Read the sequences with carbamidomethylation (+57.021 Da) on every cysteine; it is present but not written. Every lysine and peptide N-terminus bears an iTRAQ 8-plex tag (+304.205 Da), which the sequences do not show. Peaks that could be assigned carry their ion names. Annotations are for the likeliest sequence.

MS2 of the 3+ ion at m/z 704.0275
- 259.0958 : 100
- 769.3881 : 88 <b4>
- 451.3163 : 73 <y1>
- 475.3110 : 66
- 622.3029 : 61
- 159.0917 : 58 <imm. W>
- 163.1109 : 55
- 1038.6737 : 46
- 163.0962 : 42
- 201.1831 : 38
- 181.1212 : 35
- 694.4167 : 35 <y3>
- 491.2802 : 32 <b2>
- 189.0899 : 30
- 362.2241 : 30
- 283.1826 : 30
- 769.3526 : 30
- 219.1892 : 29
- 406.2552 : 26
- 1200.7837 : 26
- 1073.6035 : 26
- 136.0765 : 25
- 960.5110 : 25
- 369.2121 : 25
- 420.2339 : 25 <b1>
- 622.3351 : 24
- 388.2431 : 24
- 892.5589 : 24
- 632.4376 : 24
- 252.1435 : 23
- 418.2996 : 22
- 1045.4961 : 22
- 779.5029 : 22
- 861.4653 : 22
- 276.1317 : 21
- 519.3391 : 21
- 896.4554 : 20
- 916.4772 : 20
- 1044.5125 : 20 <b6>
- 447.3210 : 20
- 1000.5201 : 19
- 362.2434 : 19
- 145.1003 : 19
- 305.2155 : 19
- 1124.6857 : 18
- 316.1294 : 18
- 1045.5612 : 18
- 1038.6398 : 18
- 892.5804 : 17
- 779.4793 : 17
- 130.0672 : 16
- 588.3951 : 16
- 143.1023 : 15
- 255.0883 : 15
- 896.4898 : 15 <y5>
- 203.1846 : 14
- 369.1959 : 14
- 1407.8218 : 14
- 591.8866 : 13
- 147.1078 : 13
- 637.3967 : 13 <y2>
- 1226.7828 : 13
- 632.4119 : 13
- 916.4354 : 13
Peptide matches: {"DAMFFQVASDGWK": "99%"}
Chemical formula: C83[13C]14H144N22[15N]2O26S
Calculated mass: 2109.0815 Da
Explained intensity: 20%
Backbone bonds with an ion: 8 of 12
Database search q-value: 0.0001

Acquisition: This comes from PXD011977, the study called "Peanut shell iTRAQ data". Organism: Arachis hypogaea. Sample details: run type: fraction series; material: shell; extract: high-pH reversed-phase peptide fraction; itraq channels: mixed treatment conditions. The digesting enzyme was trypsin. The data come from TripleTOF 5600.